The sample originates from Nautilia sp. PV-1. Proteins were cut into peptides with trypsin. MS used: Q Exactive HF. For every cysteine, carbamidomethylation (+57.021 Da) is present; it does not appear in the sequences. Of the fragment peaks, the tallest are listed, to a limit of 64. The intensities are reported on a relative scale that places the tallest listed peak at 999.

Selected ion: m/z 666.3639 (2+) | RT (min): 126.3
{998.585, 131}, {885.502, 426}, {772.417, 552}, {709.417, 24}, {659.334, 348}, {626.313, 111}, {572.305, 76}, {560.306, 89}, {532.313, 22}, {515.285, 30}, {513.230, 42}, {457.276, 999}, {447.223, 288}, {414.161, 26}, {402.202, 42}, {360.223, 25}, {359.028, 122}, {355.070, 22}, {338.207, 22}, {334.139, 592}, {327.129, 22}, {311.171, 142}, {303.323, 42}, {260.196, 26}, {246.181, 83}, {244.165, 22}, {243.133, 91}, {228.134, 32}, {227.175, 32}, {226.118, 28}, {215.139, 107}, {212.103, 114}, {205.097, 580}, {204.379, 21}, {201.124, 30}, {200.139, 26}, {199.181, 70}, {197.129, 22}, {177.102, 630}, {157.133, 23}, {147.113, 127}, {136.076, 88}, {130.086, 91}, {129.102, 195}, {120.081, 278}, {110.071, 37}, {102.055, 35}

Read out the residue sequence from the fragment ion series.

From precursor m/z 666.3639 and charge 2+, the neutral mass comes to 1330.713 Da.

y ions in order from the C-terminus, measured from water plus a proton (19.018):
y1 147.113: +128.095 = K
y2 246.181: +99.068 = V
y3 360.223: +114.042 = N
y4 457.276: +97.053 = P
y5 572.305: +115.029 = D
y6 659.334: +87.029 = S
y7 772.417: +113.083 = L/I
y8 885.502: +113.085 = L/I
y9 998.585: +113.083 = L/I
Spacing between the final y ion and MH+: 333.14 = possibly F + W

Here is the b series, read from the N-terminus and starting from a proton (1.007):
b2 205.097: +204.090 = possibly F + G
b3 334.139: +129.042 = E
b4 447.223: +113.084 = L/I
b5 560.306: +113.083 = L/I

That gives [204.090 Da]ELLLSDPNVK; these steps do not settle the rest. L stands for leucine or isoleucine, which have the same mass.

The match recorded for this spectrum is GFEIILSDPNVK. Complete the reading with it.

Gap 204.090 -> GF (204.090)
The whole peptide comes to 1330.713 Da, against 1330.713 measured.

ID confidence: 99%
Interpreted peaks: {"147.11": "y1", "246.18": "y2", "360.22": "y3", "457.28": "y4", "572.31": "y5", "659.33": "y6", "772.42": "y7", "885.50": "y8", "998.59": "y9", "205.10": "b2", "334.14": "b3", "447.22": "b4", "560.31": "b5", "129.10": "y1-18", "130.09": "y1-17", "177.10": "a2", "532.31": "a5", "199.18": "II-28 internal", "201.12": "LS internal", "212.10": "PN internal", "215.14": "EI-28 internal", "227.18": "II internal", "243.13": "EI internal", "311.17": "PNV internal", "327.13": "DPN internal", "414.16": "SDPN internal", "102.06": "Imm-E", "120.08": "Imm-F"}